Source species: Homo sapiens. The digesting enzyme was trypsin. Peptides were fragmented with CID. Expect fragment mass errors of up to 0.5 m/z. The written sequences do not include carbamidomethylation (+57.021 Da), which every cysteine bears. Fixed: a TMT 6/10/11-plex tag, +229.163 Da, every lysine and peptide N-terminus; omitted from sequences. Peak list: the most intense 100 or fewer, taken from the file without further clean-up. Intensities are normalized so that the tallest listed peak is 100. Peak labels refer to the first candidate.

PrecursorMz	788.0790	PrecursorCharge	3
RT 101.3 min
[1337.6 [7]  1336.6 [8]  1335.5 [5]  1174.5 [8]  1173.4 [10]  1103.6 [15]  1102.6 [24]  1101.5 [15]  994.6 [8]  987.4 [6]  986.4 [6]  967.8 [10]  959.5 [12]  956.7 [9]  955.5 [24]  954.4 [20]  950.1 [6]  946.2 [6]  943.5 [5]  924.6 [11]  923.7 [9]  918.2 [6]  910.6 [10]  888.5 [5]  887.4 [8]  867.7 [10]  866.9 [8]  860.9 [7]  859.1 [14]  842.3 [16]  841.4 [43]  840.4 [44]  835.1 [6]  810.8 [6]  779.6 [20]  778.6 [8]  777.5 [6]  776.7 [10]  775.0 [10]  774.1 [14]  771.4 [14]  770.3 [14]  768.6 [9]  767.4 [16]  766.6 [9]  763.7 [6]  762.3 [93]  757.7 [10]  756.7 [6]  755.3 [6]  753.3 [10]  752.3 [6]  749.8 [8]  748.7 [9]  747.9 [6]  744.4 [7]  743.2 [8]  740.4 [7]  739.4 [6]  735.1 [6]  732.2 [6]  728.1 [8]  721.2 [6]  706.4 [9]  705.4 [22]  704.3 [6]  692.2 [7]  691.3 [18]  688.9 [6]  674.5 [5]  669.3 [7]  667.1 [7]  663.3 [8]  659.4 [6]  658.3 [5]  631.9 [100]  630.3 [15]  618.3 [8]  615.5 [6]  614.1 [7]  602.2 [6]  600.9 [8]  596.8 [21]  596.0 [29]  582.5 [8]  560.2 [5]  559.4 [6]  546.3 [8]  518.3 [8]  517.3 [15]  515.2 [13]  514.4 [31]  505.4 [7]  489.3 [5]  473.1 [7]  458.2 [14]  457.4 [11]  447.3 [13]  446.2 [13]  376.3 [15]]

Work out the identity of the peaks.
* 446.2 = y4
* 458.2 = b2-H2O or b5(2+)
* 514.4 = b6(2+)
* 517.3 = y5
* 630.3 = y6
* 728.1 = b4
* 762.3 = b10(2+)
* 840.4 = y8
* 923.7 = b13(2+)
* 954.4 = y9
* 1101.5 = y10

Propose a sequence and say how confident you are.
DMHDWLYAFNPLLAGTIR [confident]

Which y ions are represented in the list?
y4, y5, y6, y8, y9 and y10.